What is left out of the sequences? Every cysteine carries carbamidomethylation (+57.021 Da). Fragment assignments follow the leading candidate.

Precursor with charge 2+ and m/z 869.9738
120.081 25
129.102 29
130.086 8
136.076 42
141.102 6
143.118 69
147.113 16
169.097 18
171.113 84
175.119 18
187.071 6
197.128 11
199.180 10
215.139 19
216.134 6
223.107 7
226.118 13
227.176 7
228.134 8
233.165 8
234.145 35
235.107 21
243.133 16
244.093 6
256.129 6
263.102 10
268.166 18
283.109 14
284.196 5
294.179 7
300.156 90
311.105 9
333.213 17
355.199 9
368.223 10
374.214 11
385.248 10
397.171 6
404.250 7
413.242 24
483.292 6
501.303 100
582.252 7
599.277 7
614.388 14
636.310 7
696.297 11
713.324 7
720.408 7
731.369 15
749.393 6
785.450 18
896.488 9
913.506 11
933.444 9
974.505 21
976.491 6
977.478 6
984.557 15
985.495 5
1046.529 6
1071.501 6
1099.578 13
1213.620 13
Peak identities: y1-H2O+ 129.102, y1-NH3+ 130.086, int PA-CO 141.102, a2+ 143.118, y1+ 147.113, int PA 169.097, b2+ 171.113, int N(+0.98)A 187.071, int IL-CO 199.180, int IE-CO 215.139, y2-H2O+ 216.134, int IL 227.176, int LN 228.134, y2+ 234.145, int IE 243.133, int PAV 268.166, b3+ 300.156, y3+ 333.213, int PAVS 355.199, y4+ 404.250, b4+ 413.242, y5-H2O+ 483.292, y5+ 501.303, y6+ 614.388, y8+ 785.450, y9-NH3+ 896.488, y9+ 913.506, y10+ 984.557, y11+ 1099.578, y12+ 1213.620
What it could be:
1. GIEILNN(+0.98)AQGNLPAVSK (secure)
Monoisotopic mass: 1737.9261 Da; Explained intensity: 66%; Bond coverage: 14 of 16; Observed mass: 1737.933 Da

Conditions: Enzyme used for proteolysis: trypsin. What were the spectra measured on? Q Exactive.